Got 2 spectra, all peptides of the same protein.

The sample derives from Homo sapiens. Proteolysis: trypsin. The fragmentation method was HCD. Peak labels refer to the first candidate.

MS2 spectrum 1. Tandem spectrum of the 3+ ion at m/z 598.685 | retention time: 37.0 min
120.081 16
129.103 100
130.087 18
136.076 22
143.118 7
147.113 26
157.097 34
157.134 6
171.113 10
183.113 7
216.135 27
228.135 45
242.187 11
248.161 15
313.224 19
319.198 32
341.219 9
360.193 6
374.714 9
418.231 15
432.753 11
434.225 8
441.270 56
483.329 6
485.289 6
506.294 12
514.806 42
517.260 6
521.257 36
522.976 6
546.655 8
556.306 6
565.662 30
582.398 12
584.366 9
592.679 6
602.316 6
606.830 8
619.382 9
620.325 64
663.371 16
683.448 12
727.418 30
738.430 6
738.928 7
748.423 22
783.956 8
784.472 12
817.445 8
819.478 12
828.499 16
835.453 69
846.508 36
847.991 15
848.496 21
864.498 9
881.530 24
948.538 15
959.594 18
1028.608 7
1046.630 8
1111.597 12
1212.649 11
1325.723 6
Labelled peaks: 147.113 y1 +K, 248.161 y2 +T, 319.198 y3 +A, 434.225 y4 +D, 521.257 y5 +S, 620.325 y6 +V, 748.423 y7 +K, 374.714 y7²⁺, 835.453 y8 +S, 418.231 y8²⁺, 948.538 y9 +I, 1111.597 y10 +Y, 556.306 y10²⁺, 1212.649 y11 +T, 606.830 y11²⁺, 1325.723 y12 +L, 663.371 y12²⁺, 727.418 y13²⁺ +K, 783.956 y14²⁺ +I, 522.976 y14³⁺, 819.478 y15²⁺ +A, 546.655 y15³⁺, 847.991 y16²⁺ +G, 565.662 y16³⁺, 157.097 b2 +VG, 228.135 b3 +A, 341.219 b4 +I, 582.398 b6 +KL, 683.448 b7 +T, 846.508 b8 +Y, 959.594 b9 +I, 1046.630 b10 +S, 738.430 b14²⁺, 130.087 y1-NH3, 602.316 y6-H2O, 817.445 y8-H2O, 828.499 b8-H2O, 1028.608 b10-H2O, 129.103 a2, 313.224 a4, 592.679 precursor-H2O³⁺, 216.135 internal SK, 242.187 internal IK, 136.076 immonium Y, 738.928 b14²⁺ iso1, 848.496 y16²⁺ iso1
Proposed peptide: VGAIKLTYISKVSDATK (almost certain)

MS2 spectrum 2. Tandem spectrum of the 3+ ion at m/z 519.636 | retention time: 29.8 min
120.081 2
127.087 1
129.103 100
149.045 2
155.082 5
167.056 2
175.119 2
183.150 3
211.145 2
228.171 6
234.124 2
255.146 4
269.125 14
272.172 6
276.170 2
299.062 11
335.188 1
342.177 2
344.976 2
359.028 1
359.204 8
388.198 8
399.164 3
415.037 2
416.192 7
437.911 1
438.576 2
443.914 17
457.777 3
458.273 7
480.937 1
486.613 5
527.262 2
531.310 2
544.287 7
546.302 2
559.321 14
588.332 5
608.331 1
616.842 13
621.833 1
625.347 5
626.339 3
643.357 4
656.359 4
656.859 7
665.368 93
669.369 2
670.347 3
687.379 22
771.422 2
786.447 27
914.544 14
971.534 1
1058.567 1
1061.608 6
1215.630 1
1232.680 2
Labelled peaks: 175.119 y1 +R, 272.172 y2 +P, 359.204 y3 +S, 458.273 y4 +V, 559.321 y5 +T, 687.379 y6 +Q, 786.447 y7 +V, 914.544 y8 +K, 457.777 y8²⁺, 1061.608 y9 +F, 531.310 y9²⁺, 588.332 y10²⁺ +N, 1232.680 y11 +G, 616.842 y11²⁺, 665.368 y12²⁺ +P, 443.914 y12³⁺, 486.613 y13³⁺ +K, 228.171 b2 +VK, 643.357 b6, 255.146 y2-NH3, 342.177 y3-NH3, 669.369 y6-H2O, 670.347 y6-NH3, 335.188 y6-H2O²⁺, 608.331 y11-NH3²⁺, 656.359 y12-H2O²⁺, 656.859 y12-NH3²⁺, 211.145 b2-NH3, 625.347 b6-H2O, 127.087 internal PG-CO, 155.082 internal PG, 269.125 internal PGN, 276.170 internal FK, 416.192 internal PGNF, 544.287 internal PGNFK, 120.081 immonium F
Proposed peptide: VKPGNFKVQTVSPR (almost certain)

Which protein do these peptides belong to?
Pleckstrin homology domain-containing family A member 1 (PLEKHA1, Q9HB21).

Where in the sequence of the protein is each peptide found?
VGAIKLTYISKVSDATK (56-72), VKPGNFKVQTVSPR (351-364).

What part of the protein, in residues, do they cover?
Together they cover 31 out of 404 residues (8%).